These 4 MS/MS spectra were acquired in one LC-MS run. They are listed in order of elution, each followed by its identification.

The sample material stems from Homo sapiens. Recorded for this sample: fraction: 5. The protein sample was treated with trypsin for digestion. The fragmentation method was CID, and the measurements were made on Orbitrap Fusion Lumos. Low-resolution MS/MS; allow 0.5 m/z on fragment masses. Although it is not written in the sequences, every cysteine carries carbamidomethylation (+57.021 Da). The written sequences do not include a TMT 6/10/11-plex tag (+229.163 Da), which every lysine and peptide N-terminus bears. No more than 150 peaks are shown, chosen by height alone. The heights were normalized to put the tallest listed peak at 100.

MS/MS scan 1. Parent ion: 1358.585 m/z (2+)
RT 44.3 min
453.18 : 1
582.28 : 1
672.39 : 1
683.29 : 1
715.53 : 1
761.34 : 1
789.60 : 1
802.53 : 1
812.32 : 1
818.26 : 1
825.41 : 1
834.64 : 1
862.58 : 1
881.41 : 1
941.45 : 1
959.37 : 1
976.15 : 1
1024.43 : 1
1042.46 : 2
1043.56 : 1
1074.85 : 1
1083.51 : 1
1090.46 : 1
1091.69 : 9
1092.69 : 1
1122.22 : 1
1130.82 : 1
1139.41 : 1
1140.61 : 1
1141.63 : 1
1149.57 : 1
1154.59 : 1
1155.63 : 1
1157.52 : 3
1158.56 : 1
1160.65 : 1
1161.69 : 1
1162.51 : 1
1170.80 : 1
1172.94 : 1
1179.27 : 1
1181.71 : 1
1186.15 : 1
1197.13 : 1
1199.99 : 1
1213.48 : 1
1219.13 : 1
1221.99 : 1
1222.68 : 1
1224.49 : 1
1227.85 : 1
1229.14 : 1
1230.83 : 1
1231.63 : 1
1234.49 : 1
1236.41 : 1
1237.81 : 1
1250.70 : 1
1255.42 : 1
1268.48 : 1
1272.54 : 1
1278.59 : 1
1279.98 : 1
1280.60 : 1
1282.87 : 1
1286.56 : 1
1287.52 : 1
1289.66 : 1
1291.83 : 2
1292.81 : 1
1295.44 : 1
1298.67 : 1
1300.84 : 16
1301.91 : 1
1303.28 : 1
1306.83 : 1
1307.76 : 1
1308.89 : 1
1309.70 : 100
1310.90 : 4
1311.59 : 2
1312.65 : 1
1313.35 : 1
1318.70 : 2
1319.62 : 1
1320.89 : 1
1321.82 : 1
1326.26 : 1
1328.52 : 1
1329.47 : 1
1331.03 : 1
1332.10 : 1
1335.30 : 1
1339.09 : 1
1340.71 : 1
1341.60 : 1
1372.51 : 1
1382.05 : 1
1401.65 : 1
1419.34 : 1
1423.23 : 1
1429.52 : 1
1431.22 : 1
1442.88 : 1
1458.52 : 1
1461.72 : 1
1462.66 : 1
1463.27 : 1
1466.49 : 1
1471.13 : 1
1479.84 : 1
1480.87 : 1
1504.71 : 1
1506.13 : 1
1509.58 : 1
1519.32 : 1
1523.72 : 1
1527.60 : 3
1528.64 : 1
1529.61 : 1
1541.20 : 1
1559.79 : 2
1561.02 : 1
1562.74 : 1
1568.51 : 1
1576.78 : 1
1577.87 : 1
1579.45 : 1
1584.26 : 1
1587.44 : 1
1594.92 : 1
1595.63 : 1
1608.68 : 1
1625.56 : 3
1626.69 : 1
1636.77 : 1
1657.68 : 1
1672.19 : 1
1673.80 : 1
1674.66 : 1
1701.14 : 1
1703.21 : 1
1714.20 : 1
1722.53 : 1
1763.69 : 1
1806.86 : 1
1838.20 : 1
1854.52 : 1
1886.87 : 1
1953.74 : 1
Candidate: QKFNDS[Phospho]EGDDTEETEDYR (prob. 90%)
Peak labels: 1042.46 [y8] | 1043.56 [y8 iso1] | 1091.69 [b5] | 1092.69 [b5 iso1] | 1157.52 [y9] | 1158.56 [y9 iso1] | 1160.65 [b6-98] | 1289.66 [b7-98] | 1309.70 [precursor-98^2] | 1311.59 [y11-18] | 1312.65 [y11-18 iso1] | 1527.60 [y13-98] | 1528.64 [y13-98 iso1] | 1625.56 [y13] | 1626.69 [y13 iso1]

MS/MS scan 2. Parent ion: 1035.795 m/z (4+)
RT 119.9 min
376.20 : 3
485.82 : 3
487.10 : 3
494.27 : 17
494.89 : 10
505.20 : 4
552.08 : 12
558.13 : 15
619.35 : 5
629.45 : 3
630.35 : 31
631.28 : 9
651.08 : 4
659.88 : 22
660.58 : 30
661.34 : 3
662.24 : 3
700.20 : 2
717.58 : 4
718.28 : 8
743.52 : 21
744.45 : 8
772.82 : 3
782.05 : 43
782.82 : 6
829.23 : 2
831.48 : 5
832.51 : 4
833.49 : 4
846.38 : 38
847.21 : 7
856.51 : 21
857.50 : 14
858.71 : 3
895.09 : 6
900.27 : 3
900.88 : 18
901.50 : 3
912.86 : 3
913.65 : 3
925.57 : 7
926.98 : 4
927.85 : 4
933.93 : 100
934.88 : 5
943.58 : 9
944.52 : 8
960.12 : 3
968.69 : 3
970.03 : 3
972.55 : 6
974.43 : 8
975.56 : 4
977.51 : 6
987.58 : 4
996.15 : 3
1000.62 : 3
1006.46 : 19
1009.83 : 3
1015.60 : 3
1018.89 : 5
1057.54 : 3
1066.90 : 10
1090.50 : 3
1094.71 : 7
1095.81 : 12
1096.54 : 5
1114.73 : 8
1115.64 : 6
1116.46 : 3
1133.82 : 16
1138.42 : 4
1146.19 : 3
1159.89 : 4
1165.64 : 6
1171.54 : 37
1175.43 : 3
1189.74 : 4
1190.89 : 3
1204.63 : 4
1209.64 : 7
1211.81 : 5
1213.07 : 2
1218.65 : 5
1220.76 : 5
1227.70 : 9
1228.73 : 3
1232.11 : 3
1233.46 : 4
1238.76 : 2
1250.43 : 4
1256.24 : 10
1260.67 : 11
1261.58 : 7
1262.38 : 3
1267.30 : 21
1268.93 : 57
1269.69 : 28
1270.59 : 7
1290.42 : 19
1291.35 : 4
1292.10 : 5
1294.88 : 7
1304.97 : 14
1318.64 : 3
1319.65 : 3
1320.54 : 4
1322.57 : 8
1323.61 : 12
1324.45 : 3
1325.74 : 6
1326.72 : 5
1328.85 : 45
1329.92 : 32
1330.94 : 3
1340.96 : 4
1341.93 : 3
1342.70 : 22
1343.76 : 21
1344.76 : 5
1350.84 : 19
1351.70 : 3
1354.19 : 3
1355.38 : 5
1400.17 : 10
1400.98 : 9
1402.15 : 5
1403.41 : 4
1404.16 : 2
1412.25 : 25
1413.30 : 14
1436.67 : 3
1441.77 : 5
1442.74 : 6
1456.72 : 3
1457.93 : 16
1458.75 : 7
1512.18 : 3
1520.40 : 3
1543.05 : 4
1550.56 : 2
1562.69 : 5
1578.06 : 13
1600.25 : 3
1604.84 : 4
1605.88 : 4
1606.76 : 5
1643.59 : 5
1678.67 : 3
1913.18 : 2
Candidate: ITADLLSNGIDVYPQKEFDEDSEDRLVNEK (prob. 99%)
Peak labels: 376.20 [y1] | 494.27 [y6^2] | 505.20 [y2] | 552.08 [y7^2] | 619.35 [y3] | 630.35 [b4] | 631.28 [b4 iso1] | 659.88 [y9^2] | 718.28 [y4] | 743.52 [b5] | 744.45 [b5 iso1] | 782.05 [y11^2] | 831.48 [y5] | 846.38 [y17^3] | 856.51 [b6] | 857.50 [b6 iso1] | 900.88 [y18^3] | 925.57 [b7-18] | 933.93 [y19^3] | 943.58 [b7] | 987.58 [y6] | 1057.54 [b8] | 1066.90 [y23^3] | 1095.81 [y24^3] | 1114.73 [b9] | 1115.64 [b9 iso1] | 1227.70 [b10] | 1228.73 [b10 iso1] | 1268.93 [y17^2] | 1318.64 [y9] | 1319.65 [y9 iso1] | 1342.70 [b11] | 1343.76 [b11 iso1] | 1400.17 [y19^2] | 1441.77 [b12] | 1562.69 [y11] | 1604.84 [b13] | 1605.88 [b13 iso1]

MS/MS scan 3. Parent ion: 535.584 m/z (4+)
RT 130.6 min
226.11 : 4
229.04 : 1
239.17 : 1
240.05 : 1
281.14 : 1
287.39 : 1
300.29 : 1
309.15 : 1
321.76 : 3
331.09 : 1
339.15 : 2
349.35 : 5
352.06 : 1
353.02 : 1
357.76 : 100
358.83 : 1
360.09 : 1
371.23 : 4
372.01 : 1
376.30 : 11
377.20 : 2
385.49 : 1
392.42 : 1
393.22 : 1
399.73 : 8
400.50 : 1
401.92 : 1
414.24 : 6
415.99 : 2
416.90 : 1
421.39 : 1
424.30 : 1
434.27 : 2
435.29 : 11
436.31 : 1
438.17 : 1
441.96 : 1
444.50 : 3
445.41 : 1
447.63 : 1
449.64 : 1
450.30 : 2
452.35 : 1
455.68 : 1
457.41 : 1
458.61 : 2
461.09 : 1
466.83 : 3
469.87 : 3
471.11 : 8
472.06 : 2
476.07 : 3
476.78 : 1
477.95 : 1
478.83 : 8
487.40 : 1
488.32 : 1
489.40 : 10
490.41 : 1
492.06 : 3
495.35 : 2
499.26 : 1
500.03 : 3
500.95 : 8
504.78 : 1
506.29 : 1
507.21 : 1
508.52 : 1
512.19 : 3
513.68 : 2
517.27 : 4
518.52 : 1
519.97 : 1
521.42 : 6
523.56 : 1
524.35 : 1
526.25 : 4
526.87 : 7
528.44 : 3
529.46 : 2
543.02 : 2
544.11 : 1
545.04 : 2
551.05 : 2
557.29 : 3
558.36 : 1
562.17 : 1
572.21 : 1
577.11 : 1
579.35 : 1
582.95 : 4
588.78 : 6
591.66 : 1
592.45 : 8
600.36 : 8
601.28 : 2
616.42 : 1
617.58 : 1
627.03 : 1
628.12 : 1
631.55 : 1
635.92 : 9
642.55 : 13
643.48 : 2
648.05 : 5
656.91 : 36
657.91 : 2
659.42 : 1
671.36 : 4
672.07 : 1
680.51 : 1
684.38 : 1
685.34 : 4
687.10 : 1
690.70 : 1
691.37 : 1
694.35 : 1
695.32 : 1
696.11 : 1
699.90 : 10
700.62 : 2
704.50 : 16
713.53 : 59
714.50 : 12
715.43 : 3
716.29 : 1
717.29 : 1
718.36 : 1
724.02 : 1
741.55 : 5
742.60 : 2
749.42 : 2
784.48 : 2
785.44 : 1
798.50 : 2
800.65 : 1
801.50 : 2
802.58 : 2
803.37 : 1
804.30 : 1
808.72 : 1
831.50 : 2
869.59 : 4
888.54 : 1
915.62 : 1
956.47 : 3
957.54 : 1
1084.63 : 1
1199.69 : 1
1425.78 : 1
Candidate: VTLVVGASQDIIPQLK (prob. 99%)
Peak labels: 357.76 [y4^2] | 376.30 [y1] | 377.20 [y1 iso1] | 399.73 [b6^2] | 435.29 [b7^2] | 469.87 [b8-18^2] | 478.83 [b8^2] | 489.40 [y2] | 490.41 [y2 iso1] | 528.44 [y7^2] | 543.02 [b9^2] | 592.45 [y8^2] | 600.36 [b10^2] | 635.92 [y9^2] | 642.55 [b4] | 643.48 [b4 iso1] | 648.05 [b11-18^2] | 656.91 [b11^2] | 671.36 [y10^2] | 699.90 [y11^2] | 704.50 [b12-18^2] | 713.53 [b12^2] | 714.50 [y4] | 715.43 [y4 iso1] | 741.55 [b5] | 742.60 [b5 iso1] | 798.50 [b6] | 869.59 [b7]

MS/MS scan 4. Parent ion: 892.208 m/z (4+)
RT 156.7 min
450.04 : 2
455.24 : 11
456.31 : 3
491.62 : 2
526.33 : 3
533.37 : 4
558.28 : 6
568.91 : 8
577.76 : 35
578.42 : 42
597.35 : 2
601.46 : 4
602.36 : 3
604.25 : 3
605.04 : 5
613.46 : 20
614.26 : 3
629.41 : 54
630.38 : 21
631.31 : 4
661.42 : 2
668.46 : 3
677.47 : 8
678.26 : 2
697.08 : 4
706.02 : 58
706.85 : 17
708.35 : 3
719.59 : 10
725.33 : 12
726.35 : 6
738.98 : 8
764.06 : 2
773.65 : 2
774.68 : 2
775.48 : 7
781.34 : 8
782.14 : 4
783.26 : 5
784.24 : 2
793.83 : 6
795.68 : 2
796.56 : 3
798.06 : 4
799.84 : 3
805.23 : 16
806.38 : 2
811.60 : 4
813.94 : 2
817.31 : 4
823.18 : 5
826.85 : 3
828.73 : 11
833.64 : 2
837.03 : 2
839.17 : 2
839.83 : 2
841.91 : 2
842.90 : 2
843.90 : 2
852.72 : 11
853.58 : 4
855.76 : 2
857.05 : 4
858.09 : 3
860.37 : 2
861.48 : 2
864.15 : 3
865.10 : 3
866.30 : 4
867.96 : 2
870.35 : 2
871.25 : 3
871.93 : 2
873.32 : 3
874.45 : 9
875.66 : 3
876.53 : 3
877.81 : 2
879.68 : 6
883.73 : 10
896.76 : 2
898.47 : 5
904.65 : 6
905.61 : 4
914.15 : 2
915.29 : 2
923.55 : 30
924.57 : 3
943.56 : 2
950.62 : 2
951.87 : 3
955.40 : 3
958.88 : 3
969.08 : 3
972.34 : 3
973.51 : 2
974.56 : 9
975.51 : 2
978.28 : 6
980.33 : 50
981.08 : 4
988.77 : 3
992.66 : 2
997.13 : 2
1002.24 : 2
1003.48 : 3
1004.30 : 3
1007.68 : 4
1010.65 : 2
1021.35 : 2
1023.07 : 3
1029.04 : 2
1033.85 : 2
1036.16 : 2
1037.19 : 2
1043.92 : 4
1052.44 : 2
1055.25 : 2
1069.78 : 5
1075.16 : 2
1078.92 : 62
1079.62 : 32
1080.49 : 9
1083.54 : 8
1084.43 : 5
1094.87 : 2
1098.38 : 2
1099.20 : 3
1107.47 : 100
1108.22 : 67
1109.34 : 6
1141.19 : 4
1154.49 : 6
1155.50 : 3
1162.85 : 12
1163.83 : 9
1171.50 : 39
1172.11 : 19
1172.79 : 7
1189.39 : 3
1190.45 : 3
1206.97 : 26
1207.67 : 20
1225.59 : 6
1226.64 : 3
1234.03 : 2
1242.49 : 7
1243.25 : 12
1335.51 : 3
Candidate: AAEGAPGDGQAAQGPTISYPMLLHVAAQIASGMR (prob. 90%)
Peak labels: 558.28 [b4] | 577.76 [b11^2] | 613.46 [b12^2] | 629.41 [b5] | 630.38 [b5 iso1] | 706.02 [b14^2] | 719.59 [y20^3] | 781.34 [y22^3] | 805.23 [b16^2 or y23^3] | 828.73 [y24^3] | 852.72 [b17-18^2] | 898.47 [b8] | 955.40 [b9] | 1078.92 [y20^2] | 1083.54 [b10] | 1084.43 [b10 iso1] | 1107.47 [y21^2] | 1154.49 [b11] | 1155.50 [b11 iso1] | 1171.50 [y22^2] | 1206.97 [y23^2] | 1207.67 [b12-18] | 1225.59 [b12] | 1226.64 [b12 iso1]